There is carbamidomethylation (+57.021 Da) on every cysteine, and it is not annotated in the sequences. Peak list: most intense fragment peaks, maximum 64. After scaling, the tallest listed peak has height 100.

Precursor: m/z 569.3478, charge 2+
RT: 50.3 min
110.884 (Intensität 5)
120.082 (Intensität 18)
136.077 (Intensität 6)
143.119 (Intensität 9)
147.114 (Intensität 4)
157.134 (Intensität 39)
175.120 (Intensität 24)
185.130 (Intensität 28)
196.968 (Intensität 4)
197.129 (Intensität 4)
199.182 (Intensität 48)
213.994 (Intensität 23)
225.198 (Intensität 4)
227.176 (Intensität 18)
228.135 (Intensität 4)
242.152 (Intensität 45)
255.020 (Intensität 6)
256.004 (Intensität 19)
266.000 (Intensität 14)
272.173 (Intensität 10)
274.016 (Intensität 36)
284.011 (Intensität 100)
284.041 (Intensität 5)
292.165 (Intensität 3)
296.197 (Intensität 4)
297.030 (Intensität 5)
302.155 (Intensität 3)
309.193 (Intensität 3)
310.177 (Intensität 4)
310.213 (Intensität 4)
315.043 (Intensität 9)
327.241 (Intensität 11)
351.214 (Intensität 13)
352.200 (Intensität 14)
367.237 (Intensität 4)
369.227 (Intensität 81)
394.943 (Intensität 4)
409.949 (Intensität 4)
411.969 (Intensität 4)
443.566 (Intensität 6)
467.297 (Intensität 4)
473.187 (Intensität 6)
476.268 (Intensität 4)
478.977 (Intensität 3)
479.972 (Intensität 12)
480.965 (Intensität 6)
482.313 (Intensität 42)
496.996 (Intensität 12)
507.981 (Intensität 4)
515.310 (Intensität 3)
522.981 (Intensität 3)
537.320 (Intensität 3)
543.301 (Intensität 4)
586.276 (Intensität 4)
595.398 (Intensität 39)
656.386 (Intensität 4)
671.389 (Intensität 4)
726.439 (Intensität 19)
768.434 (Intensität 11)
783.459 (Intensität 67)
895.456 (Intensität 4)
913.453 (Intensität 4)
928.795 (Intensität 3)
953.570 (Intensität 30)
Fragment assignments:
- 175.120: y1 +R
- 272.173: y2 +P
- 369.227: y3 +P
- 482.313: y4 +L
- 595.398: y5 +L
- 726.439: y6 +M
- 783.459: y7 +G
- 953.570: y9 +GL
- 185.130: b2 +AL
- 242.152: b3 +G
- 543.301: b6 +LGM
- 656.386: b7 +L
- 351.214: y3-H2O
- 352.200: y3-NH3
- 157.134: a2
- 199.182: internal-LL-CO
- 227.176: internal-LL
- 228.135: internal-GLG
- 302.155: internal-LGM
Candidates, best first:
- ALGLGMLLPPR	99%
Calculated monoisotopic mass: 1136.6740 Da; Precursor neutral mass: 1136.681 Da

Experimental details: Sampled organism(s): Homo sapiens. Tandem mass spectra were obtained by HCD.